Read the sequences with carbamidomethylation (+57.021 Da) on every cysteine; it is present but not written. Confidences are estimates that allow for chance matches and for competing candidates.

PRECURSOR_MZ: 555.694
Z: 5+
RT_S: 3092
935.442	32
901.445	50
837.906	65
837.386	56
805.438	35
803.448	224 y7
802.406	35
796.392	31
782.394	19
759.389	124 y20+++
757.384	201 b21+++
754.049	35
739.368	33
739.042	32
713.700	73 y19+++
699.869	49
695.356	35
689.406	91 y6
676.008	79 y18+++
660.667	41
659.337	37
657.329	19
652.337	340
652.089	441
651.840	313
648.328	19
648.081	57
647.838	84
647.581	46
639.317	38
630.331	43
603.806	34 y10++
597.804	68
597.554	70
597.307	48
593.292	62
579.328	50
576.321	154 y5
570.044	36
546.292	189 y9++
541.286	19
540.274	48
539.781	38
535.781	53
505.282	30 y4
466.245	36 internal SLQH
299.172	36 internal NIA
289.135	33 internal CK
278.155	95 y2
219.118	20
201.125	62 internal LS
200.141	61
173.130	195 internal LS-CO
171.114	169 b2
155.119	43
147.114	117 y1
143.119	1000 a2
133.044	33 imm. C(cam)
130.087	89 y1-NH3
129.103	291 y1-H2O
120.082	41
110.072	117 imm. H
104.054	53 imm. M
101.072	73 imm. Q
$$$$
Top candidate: GLSLQHIGRPHSGIDDCKNIANIMK
Posterior probability: 0.99
PTMs: only the fixed ones; Calculated mass: 2773.4116 Da; Intensity explained: 58%; Backbone bonds with an ion: 12 of 24; Source protein: ERI1 exoribonuclease 3 (ERI3, O43414); Protein positions: 297-321; Organism: Homo sapiens; Precursor neutral mass: 2773.434 Da

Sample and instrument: Species sampled: Homo sapiens. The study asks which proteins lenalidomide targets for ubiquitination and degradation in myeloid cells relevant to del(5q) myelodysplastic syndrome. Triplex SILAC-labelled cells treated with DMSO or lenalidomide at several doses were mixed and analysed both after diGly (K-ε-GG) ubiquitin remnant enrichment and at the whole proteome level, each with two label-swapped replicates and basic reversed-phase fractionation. Recorded for this sample: extract: whole proteome; method: triplex SILAC (light/medium/heavy), basic reversed-phase fractionation, Q Exactive; silac mix: light DMSO, medium lenalidomide 1 uM, heavy lenalidomide 10 uM; fraction: 18. The peptides result from digestion with trypsin. Note that fragmentation was by HCD.